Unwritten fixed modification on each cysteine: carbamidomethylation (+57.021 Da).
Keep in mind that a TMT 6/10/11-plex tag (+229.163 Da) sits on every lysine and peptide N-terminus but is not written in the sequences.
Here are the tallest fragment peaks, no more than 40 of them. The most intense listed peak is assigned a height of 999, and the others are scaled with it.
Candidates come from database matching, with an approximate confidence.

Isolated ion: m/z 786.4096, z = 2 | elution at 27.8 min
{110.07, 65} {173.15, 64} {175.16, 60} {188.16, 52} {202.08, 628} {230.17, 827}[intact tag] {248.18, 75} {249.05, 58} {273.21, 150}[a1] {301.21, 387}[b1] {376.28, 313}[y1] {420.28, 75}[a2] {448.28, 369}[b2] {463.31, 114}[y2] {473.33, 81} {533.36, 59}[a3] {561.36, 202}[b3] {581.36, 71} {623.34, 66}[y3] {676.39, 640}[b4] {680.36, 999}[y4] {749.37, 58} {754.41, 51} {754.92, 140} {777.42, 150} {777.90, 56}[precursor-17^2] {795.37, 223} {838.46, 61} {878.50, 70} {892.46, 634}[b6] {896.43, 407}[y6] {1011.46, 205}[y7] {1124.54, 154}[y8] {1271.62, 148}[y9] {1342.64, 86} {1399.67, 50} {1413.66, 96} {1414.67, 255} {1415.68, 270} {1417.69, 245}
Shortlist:
  AFLDTN[Deamidated]GCSK | 99%
Formula: C62[13C]8H112N14[15N]2O22S
Share of listed intensity explained: 67%
Bonds covered: 8 of 9
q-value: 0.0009
Neutral mass: 1570.805 Da
Order not fixed by the main ion series: T5-N6

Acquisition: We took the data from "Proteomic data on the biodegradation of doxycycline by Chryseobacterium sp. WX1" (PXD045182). The sample was sourced from Chryseobacterium sp. P567. The sample: strain: WX1; material: cells; time: 24 h; medium: doxycycline degradation medium. The protease here was trypsin. Tandem mass spectra were obtained on Orbitrap Exploris 480 by means of HCD fragmentation.